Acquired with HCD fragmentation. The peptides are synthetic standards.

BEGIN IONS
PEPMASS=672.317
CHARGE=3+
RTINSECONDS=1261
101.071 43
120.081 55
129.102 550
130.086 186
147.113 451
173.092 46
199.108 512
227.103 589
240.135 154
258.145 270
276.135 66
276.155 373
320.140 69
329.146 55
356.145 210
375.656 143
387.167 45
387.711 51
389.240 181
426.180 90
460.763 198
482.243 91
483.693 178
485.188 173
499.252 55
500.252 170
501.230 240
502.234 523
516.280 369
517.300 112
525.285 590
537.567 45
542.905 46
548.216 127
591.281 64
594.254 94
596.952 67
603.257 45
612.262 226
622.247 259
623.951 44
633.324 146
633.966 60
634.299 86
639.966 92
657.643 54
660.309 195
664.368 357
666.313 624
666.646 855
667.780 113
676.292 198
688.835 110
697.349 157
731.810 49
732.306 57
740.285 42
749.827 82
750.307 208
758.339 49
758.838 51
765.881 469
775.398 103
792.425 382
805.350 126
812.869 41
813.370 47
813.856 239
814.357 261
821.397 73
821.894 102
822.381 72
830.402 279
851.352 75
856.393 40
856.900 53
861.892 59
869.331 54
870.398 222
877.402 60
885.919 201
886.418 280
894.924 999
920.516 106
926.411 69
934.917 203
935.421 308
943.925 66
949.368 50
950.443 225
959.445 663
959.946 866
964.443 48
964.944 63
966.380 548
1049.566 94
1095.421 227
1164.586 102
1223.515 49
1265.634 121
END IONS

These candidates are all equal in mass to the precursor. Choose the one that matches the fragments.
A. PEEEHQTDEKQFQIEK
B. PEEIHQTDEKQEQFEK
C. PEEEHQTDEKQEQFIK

Selected: A, PEEEHQTDEKQFQIEK. Matches (b and y ions) = 37 for A, 9 for B and 31 for C.

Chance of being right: 0.99
Annotation:
Imm-Q	101.071
Imm-F	120.081
y1-H2O	129.102
y1-NH3	130.086
y1	147.113
a2	199.108
b2	227.103
y2-H2O	258.145
int. QF	276.135
y2	276.155
b3	356.145
b6²⁺	375.656
y6-H2O²⁺	387.711
y3	389.240
b7²⁺	426.180
y7²⁺	460.763
b8²⁺	483.693
b4	485.188
int. DEKQ	501.230
y8-H2O²⁺	516.280
y4	517.300
y8²⁺	525.285
b9²⁺	548.216
a5	594.254
y14³⁺	596.952
b10-H2O²⁺	603.257
b10²⁺	612.262
b5	622.247
y10²⁺	633.324
y15³⁺	639.966
y5	664.368
prec-H2O³⁺	666.313
prec-NH3³⁺	666.646
b11-NH3²⁺	667.780
b11²⁺	676.292
y11-NH3²⁺	688.835
y11²⁺	697.349
b12²⁺	749.827
b6	750.307
y12²⁺	765.881
y6-NH3	775.398
y6	792.425
b13-NH3²⁺	805.350
b13²⁺	813.856
b13²⁺ 13C	814.357
y13-H2O²⁺	821.397
y13-NH3²⁺	821.894
y13²⁺	830.402
b7	851.352
b14-NH3²⁺	861.892
b14²⁺	870.398
y14-H2O²⁺	885.919
y14-NH3²⁺	886.418
y14²⁺	894.924
y7	920.516
b15-NH3²⁺	926.411
b15²⁺	934.917
b15²⁺ 13C	935.421
y15-H2O²⁺	950.443
y15²⁺	959.445
y15²⁺ 13C	959.946
b8	966.380
y8	1049.566
b9	1095.421
y9	1164.586
b10	1223.515
y10	1265.634